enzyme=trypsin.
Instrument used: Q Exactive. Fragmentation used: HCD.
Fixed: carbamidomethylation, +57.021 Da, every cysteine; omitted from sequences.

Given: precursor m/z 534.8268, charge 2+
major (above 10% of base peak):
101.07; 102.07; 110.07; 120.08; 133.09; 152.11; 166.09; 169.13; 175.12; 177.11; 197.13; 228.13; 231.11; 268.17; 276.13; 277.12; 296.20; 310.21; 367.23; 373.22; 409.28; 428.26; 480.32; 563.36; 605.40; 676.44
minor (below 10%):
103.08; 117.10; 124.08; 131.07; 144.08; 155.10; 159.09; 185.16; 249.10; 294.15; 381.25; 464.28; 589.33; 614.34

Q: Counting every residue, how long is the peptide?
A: 9 residues in total.

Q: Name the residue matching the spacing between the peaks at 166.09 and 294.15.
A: The two peaks differ by 128.06; this matches glutamine (Q), residue mass 128.06.

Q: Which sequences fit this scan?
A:
1. VK[Crotonyl]APVIVQF [highly likely]

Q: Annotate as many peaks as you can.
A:
imm. Q	101.07
imm. F	120.08
y1	166.09
int APV	268.17
y2-H2O	276.13
y2-NH3	277.12
y2	294.15
b2	296.20
int PVI	310.21
b3	367.23
int PVIV	409.28
b4	464.28
b5	563.36
b6	676.44

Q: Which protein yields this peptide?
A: Fructose-bisphosphate aldolase class 2 (fbaA, P0AB72), residues 53 to 61.

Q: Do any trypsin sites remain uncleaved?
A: None were missed.